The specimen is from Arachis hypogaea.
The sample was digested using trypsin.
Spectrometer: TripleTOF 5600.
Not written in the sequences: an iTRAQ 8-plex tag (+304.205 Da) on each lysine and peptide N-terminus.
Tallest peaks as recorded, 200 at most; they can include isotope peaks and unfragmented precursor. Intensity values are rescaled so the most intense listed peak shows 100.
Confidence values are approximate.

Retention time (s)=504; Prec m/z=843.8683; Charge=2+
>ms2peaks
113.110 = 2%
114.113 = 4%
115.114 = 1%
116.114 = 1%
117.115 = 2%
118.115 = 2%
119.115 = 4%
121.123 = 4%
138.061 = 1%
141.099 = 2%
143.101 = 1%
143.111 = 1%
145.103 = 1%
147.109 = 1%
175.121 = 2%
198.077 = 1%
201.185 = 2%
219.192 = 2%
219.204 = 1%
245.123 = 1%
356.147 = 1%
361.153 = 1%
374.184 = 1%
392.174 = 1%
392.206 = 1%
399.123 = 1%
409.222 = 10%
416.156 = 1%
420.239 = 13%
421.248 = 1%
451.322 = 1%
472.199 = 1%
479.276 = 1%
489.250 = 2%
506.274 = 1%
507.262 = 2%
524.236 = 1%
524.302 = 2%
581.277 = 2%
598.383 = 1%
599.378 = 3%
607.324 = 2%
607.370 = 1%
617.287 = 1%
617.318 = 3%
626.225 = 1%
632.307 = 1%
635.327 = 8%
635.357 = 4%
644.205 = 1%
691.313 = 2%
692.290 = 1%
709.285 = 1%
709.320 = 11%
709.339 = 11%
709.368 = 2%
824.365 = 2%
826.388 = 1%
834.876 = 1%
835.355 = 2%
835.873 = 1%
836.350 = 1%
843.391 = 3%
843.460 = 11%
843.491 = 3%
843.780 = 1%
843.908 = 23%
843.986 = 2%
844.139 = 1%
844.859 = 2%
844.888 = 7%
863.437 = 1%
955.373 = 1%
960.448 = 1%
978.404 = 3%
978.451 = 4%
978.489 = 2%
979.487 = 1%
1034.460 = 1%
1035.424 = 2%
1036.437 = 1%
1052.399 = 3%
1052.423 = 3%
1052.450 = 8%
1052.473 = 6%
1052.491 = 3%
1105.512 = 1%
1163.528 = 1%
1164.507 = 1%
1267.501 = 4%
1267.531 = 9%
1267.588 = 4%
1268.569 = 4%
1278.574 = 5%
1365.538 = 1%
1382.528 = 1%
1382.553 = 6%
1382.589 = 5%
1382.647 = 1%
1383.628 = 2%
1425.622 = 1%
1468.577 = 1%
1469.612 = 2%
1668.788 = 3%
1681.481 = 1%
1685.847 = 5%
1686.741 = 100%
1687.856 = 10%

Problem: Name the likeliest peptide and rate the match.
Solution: DSQPMDQGDFSR
Conf.: 99%

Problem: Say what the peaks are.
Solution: y1 +R = 175.12, y3 +FS = 409.22, y5 +GD = 581.28, y6 +Q = 709.32, y7 +D = 824.37, y9 +PM = 1052.45, y11 +SQ = 1267.53, b1 +D = 420.24, b2 +S = 507.26, b3 +Q = 635.33, b5 +PM = 863.44, b6 +D = 978.45, b8 +QG = 1163.53, b9 +D = 1278.57, b10 +F = 1425.62, y2-NH3 = 245.12, y6-H2O = 691.31, y6-NH3 = 692.29, y9-NH3 = 1035.42, b3-H2O = 617.32, b6-H2O = 960.45, a2 = 479.28, a3 = 607.32, p-H2O++ = 834.88, reporter = 113.11, reporter = 114.11, reporter = 115.11, reporter = 116.11, reporter = 117.12, reporter = 118.12, reporter = 119.12